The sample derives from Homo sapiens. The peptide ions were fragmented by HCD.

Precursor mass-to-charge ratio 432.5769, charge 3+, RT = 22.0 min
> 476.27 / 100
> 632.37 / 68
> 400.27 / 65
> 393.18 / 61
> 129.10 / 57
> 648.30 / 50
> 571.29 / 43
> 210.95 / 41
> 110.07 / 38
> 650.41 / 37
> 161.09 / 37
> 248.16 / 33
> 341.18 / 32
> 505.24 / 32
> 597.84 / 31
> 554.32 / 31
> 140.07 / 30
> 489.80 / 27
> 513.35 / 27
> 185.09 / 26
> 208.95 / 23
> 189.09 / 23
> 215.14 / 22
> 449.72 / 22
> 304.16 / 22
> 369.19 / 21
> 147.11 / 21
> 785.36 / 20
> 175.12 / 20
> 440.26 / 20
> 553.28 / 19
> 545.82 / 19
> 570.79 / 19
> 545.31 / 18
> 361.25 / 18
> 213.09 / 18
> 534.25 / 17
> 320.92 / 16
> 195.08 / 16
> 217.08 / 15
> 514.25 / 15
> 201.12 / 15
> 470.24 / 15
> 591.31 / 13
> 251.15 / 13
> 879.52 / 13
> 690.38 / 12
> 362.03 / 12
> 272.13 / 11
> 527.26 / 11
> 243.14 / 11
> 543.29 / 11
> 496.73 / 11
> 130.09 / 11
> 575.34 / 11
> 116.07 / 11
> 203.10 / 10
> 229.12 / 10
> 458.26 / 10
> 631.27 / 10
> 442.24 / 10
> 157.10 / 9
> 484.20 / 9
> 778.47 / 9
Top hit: TSQ(deam)AEKHLPRK
Conf.: confident
Bond coverage: 7 of 10
Taxon: Homo sapiens
Order taken from the database: A4-K6, P9-R10
Peak labels:
> 476.27 / 100 = ?
> 632.37 / 68 = ?
> 400.27 / 65 = y3
> 393.18 / 61 = ?
> 129.10 / 57 = y1-H2O
> 648.30 / 50 = ?
> 571.29 / 43 = ?
> 210.95 / 41 = ?
> 110.07 / 38 = imm. H
> 650.41 / 37 = y5
> 161.09 / 37 = a2
> 248.16 / 33 = ?
> 341.18 / 32 = ?
> 505.24 / 32 = ?
> 597.84 / 31 = y10^2+
> 554.32 / 31 = y9^2+
> 140.07 / 30 = ?
> 489.80 / 27 = y8^2+
> 513.35 / 27 = y4
> 185.09 / 26 = ?
> 208.95 / 23 = ?
> 189.09 / 23 = b2
> 215.14 / 22 = ?
> 449.72 / 22 = ?
> 304.16 / 22 = ?
> 369.19 / 21 = ?
> 147.11 / 21 = y1
> 785.36 / 20 = ?
> 175.12 / 20 = ?
> 440.26 / 20 = ?
> 553.28 / 19 = ?
> 545.82 / 19 = y9-H2O^2+ M+1
> 570.79 / 19 = ?
> 545.31 / 18 = y9-H2O^2+
> 361.25 / 18 = ?
> 213.09 / 18 = ?
> 534.25 / 17 = ?
> 320.92 / 16 = ?
> 195.08 / 16 = ?
> 217.08 / 15 = ?
> 514.25 / 15 = ?
> 201.12 / 15 = ?
> 470.24 / 15 = ?
> 591.31 / 13 = ?
> 251.15 / 13 = ?
> 879.52 / 13 = ?
> 690.38 / 12 = ?
> 362.03 / 12 = ?
> 272.13 / 11 = ?
> 527.26 / 11 = ?
> 243.14 / 11 = ?
> 543.29 / 11 = ?
> 496.73 / 11 = ?
> 130.09 / 11 = y1-NH3
> 575.34 / 11 = ?
> 116.07 / 11 = ?
> 203.10 / 10 = ?
> 229.12 / 10 = ?
> 458.26 / 10 = ?
> 631.27 / 10 = ?
> 442.24 / 10 = ?
> 157.10 / 9 = ?
> 484.20 / 9 = ?
> 778.47 / 9 = ?